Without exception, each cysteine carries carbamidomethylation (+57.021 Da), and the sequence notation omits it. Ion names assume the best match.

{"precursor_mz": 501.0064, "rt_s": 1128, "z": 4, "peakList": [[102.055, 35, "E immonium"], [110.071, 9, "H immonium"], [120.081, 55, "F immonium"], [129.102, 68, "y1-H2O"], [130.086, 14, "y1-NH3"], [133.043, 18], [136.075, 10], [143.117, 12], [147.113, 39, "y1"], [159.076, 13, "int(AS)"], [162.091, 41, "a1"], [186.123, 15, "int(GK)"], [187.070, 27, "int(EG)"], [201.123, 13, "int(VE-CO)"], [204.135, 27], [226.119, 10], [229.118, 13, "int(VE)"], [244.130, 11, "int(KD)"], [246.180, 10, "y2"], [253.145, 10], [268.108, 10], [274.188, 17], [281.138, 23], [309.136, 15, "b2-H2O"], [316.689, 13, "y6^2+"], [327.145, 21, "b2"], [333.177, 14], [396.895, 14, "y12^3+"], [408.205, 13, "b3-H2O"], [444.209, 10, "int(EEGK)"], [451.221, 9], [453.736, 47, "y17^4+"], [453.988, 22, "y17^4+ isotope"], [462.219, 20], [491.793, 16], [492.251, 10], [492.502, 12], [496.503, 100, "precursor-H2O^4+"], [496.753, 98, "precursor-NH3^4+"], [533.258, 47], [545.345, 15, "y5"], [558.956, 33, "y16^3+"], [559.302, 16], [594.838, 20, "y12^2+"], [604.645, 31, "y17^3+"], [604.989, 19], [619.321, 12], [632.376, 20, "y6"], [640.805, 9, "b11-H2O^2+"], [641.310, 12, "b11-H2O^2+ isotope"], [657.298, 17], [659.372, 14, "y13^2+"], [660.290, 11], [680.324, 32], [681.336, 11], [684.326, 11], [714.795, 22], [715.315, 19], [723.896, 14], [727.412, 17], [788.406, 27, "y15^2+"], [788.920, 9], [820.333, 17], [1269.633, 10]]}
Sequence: [+42.0106]-FHVEEEGKGKDASGNKVK 99%
Mods: acetylation on the N-terminus
Chemical formula: C86H137N25O30
Calculated monoisotopic mass: 1999.9963 Da
Error: +0.1 ppm
Share of listed intensity explained: 64%
Backbone bonds with an ion: 9 of 17
Source protein: Phosphoglycerate kinase 1 (PGK1, P00558)
Location: 124-141
Taxon: Homo sapiens

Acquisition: The sample was sourced from Homo sapiens. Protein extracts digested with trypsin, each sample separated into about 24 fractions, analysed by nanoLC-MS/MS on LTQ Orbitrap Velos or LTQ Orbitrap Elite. The digestion used trypsin. Fragmented using HCD.